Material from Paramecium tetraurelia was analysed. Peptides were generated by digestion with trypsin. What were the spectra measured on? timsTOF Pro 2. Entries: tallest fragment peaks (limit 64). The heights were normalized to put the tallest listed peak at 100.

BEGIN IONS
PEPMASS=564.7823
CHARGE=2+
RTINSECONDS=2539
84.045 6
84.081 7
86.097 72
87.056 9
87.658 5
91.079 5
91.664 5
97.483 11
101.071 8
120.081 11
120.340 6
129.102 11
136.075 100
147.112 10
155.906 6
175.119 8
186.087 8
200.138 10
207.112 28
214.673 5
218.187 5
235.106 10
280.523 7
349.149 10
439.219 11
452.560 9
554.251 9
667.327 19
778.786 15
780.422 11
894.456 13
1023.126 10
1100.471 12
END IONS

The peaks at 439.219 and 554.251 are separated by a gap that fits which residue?
The peaks are 115.032 apart, matching aspartate (D) with residue mass 115.027.

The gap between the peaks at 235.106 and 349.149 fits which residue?
The gap equals 114.043 and corresponds to asparagine (N), which has a residue mass of 114.043.

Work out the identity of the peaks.
y1 at 147.112, y3 at 439.219, y4 at 554.251, y5 at 667.327, y6 at 780.422, y7 at 894.456, b2 at 235.106, b3 at 349.149, y1-H2O at 129.102, a2 at 207.112, int. AN at 186.087, imm. E-H2O at 84.045, imm. K-NH3 at 84.081, imm. L/I at 86.097, imm. N at 87.056, imm. Y at 136.075

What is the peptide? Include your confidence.
1. YANIIDYEK: 99%

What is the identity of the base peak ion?
m/z: 136.075 | Ion: imm. Y | Description: the immonium ion of tyrosine

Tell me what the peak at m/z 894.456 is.
m/z 894.456 corresponds to y7, i.e. the last 7 residues (NIIDYEK), charge 1+.

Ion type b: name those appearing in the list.
b2 and b3.

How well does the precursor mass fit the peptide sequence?
The deviation from the calculated m/z of 564.7822 is +0.1 ppm.